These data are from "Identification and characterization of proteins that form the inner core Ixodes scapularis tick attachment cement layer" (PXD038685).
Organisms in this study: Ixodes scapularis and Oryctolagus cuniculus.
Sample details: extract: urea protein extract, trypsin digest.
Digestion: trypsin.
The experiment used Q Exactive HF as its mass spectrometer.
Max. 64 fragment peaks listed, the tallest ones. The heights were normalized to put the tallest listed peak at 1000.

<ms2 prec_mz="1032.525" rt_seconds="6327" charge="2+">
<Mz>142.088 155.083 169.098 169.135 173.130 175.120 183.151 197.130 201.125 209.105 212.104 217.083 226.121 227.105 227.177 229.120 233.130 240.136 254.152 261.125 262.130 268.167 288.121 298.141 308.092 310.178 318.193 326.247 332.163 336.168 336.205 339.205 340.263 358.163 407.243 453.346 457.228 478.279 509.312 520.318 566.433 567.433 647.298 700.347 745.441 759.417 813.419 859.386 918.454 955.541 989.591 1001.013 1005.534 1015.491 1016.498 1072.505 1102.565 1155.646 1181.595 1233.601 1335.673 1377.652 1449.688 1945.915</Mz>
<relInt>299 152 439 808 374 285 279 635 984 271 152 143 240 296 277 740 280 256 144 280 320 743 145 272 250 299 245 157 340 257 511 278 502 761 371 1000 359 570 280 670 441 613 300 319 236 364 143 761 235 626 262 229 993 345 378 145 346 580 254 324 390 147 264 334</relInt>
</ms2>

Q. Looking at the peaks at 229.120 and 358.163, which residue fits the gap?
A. Gap of 129.043 observed, consistent with residue mass 129.043 for glutamate (E).

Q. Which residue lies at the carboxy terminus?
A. Lysine, K.

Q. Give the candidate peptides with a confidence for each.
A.
  DIEVFNIMM(ox)YGSKPIYK (confidence 95%)

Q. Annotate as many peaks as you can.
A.
310.178 y2+
520.318 y4+
955.541 y8+
1102.565 y9+
1233.601 y10+
918.454 y15++
229.120 b2+
358.163 b3+
457.228 b4+
700.347 b6-H2O+
813.419 b7-H2O+
201.125 a2+

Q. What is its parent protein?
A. Putative vitellogenin-1 (A0A4D5RFE2, Ixodes scapularis), residues 1053 to 1069.

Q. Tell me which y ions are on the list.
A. y2, y4, y8, y9, y10 and y15.

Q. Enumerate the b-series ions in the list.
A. b2, b3 and b4.